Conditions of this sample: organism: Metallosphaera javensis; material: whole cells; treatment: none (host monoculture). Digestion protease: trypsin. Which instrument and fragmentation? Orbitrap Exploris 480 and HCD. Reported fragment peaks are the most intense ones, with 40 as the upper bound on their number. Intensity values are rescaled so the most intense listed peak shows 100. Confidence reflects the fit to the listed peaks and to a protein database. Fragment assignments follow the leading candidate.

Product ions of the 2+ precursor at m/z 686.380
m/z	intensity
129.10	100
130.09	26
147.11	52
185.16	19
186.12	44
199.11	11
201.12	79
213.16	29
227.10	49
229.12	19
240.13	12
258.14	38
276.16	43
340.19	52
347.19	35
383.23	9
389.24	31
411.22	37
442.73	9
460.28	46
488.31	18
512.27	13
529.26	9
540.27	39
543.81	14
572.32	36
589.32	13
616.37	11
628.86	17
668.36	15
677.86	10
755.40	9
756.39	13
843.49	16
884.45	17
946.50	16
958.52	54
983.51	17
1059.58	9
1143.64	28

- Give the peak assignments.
  147.11 y1+ +K, 276.16 y2+ +E, 389.24 y3+ +L, 488.31 y4+ +V, 616.37 y5+ +Q, 843.49 y7+ +NL, 958.52 y8+ +D, 543.81 y9++ +K, 1143.64 y10+ +G, 572.32 y10++, 628.86 y11++ +L, 229.12 b2+ +DL, 529.26 b5+ +GKD, 756.39 b7+ +NL, 884.45 b8+ +Q, 442.73 b8++, 983.51 b9+ +V, 129.10 y1-H2O+, 130.09 y1-NH3+, 201.12 a2+, 258.14 a3+, 677.86 prec-NH3++, 185.16 internal VL-CO, 186.12 internal GK, 213.16 internal VL

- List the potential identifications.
  DLGKDNLQVLEK (99%)

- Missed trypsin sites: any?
  Cleavage was missed after K4, for a total of 1.

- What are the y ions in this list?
  y1, y2, y3, y4, y5, y7, y8, y9, y10 and y11.